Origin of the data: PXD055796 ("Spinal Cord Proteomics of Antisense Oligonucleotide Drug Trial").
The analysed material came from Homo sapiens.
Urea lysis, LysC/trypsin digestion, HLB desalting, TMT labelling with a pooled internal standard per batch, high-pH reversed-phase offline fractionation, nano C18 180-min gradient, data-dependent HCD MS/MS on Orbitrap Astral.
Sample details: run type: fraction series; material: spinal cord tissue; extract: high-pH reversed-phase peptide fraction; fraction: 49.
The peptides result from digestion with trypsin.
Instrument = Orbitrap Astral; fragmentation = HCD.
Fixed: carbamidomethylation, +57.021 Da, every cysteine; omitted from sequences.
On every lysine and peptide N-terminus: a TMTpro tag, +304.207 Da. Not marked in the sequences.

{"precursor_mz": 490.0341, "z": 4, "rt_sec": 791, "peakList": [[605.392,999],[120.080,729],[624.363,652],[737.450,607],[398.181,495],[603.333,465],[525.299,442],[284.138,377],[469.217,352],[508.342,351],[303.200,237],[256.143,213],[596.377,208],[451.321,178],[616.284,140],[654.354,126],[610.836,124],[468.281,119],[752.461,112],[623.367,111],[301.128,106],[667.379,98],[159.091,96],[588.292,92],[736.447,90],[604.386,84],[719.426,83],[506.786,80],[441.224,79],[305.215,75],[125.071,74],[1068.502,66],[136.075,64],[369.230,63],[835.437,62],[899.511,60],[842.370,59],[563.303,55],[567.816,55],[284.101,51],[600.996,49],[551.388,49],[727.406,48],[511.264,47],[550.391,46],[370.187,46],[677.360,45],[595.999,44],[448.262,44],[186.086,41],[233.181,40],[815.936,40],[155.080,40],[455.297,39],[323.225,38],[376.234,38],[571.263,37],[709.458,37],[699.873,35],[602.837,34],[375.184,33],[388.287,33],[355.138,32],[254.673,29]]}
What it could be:
- YGVLPWNAFPGK (99%)
Modifications: only the fixed ones; Chemical formula: C83[13C]14H143N17[15N]4O21; Monoisotopic mass: 1956.1118 Da; Mass error: -2.3 ppm; Intensity explained: 73%; Cleavages seen: 8 of 11; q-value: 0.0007; From protein: Myelin proteolipid protein (PLP1, P60201)
Fragment matches: 605.392 y(3), 120.080 Imm-F, 624.363 b(3), 737.450 b(4), 398.181 int PWN, 525.299 b(2), 284.138 int PW, 469.217 int PWNA, 508.342 y(2), 303.200 y(3)++, 256.143 int PW-CO, 596.377 a(3), 451.321 y(1), 616.284 int PWNAF, 610.836 y(8)++, 468.281 b(1), 752.461 y(4), 301.128 int WN, 667.379 y(9)++, 159.091 Imm-W, 305.215 cleaved tag, 136.075 Imm-Y, 511.264 int LPWN, 186.086 int NA, 155.080 int PG, 709.458 a(4), 254.673 y(2)++